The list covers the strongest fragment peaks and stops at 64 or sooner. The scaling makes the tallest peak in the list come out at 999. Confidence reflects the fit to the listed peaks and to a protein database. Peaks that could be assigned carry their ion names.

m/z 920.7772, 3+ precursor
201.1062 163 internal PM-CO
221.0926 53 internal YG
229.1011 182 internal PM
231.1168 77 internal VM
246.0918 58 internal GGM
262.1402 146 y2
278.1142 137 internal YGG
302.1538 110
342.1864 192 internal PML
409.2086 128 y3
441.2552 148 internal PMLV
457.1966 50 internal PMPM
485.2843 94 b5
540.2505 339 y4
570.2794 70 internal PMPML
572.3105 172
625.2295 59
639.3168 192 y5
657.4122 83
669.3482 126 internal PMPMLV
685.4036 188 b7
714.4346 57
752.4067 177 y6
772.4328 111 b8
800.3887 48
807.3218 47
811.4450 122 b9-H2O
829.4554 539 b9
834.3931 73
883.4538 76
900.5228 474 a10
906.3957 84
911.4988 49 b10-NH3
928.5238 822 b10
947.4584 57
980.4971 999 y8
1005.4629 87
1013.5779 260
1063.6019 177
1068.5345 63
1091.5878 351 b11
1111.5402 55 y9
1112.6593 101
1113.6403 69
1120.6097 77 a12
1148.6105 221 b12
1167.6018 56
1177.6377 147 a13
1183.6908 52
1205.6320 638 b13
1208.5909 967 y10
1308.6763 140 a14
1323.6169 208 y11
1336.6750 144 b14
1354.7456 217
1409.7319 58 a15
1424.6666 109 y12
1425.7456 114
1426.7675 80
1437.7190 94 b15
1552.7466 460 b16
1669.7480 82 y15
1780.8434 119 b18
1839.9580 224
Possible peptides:
- RGGTISISGVYGGMTDPMPMLVMFDK (secure, 99%)
Modifications: none; Monoisotopic mass: 2759.3155 Da; Share of listed intensity explained: 80%; Cleavages seen: 18 of 25; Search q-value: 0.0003; Source protein: Formaldehyde dismutase (fdm1, A0ABY3YVS7); Residues: 307-332; Species: Streptomyces rimosus; Neutral mass: 2759.310 Da; Residues whose order the peaks leave open: R1-I5, S6-I7, P19-M20, D25-K26

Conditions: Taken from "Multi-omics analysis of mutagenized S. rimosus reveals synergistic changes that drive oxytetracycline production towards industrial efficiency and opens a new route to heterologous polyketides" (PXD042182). This sample is of Streptomyces rimosus subsp. rimosus origin. Multi-omics comparison of wild-type Streptomyces rimosus with a classical-mutagenesis oxytetracycline hyperproducer, and a derivative in which the oxytetracycline cluster was deleted, grown in mannitol minimal medium. Label-free proteomes were taken during the oxytetracycline production phase (24 h) in biological triplicates. The runs here are MaxQuant peak-list partitions that each contain spectra from all samples. Recorded for this sample: material: cells. The peptides come from proteins digested with trypsin. Measurements were performed with Q Exactive HF as the instrument. Peaks come from MaxQuant's processed lists, in which most multiply charged fragments are given as 1+.